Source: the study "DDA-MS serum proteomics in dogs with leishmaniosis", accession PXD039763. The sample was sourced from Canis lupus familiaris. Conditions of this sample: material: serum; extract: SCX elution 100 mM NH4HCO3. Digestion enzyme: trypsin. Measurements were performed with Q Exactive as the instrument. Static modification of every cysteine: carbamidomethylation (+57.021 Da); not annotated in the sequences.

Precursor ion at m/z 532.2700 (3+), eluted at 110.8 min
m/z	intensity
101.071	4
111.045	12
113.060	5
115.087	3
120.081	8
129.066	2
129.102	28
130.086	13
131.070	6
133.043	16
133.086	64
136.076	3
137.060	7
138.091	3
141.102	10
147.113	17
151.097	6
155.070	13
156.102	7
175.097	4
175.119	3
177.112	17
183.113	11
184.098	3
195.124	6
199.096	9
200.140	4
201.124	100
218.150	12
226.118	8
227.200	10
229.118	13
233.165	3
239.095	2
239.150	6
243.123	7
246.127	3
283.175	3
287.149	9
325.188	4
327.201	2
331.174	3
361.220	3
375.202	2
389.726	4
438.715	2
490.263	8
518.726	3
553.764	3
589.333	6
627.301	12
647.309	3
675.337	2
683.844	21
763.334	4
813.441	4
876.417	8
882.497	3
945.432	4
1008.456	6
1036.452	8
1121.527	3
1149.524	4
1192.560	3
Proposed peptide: DLLFRDDTQCLAK - 90%
PTMs: only the fixed ones; Elemental formula: C68H111N19O23S; Error: +3.8 ppm; Backbone bonds with an ion: 5 of 12; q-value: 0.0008; Neutral mass: 1593.788 Da; Order not fixed by the main ion series: D1-L2, R5-L11
Identified fragments:
147.113: y1
218.150: y2
553.764: y9++
627.301: y10++
683.844: y11++
229.118: b2
129.102: y1-H2O
130.086: y1-NH3
200.140: y2-H2O
675.337: y11-NH3++
201.124: a2
101.071: imm. Q
120.081: imm. F
133.043: imm. C(cam)